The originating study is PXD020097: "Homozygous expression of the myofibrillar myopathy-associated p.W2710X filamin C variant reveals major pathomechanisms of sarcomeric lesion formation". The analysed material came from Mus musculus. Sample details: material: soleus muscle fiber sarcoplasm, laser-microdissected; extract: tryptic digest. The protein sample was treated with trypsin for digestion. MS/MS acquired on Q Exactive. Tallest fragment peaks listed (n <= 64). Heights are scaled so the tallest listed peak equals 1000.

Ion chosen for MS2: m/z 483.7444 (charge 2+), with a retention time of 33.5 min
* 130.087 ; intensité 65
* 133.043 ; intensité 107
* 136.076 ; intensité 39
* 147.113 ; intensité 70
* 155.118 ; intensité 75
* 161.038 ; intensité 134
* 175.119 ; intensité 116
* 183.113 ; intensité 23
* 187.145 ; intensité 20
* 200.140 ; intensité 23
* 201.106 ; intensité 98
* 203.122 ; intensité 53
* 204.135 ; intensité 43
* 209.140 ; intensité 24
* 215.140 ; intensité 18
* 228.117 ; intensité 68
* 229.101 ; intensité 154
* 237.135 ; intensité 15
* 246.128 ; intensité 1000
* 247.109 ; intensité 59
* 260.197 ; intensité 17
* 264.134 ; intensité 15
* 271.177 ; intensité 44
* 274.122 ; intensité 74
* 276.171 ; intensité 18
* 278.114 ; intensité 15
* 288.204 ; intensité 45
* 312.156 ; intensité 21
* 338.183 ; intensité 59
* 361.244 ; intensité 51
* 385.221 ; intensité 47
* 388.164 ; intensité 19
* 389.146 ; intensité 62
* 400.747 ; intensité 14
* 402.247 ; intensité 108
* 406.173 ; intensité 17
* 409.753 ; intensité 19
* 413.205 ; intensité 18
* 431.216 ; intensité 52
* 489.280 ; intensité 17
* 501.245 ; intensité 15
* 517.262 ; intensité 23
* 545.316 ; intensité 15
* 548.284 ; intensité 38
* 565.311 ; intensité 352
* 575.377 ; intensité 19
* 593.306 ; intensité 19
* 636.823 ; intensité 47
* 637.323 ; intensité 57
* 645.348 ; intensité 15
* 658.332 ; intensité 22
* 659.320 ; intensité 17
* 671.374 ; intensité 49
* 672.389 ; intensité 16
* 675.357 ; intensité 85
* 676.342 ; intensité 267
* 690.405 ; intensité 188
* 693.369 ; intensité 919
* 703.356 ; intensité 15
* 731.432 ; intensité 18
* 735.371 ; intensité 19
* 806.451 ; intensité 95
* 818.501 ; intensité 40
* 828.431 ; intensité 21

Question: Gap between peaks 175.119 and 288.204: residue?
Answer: The two peaks differ by 113.085; this matches leucine or isoleucine (L/I), residue mass 113.084.

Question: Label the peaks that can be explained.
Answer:
- a1, 133.043
- imm. Y, 136.076
- y1, 175.119
- a2, 246.128
- y2-NH3, 271.177
- b2, 274.122
- YN internal, 278.114
- y2, 288.204
- y3-NH3, 385.221
- y3, 402.247
- QYN internal, 406.173
- y4-NH3, 548.284
- y4, 565.311
- y5-NH3, 676.342
- y5, 693.369
- y6, 806.451

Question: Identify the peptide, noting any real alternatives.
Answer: C[+57.0215]IQYNIR
P(correct): 99%

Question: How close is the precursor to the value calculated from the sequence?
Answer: Theory gives m/z 483.7449; the error is then -1.1 ppm.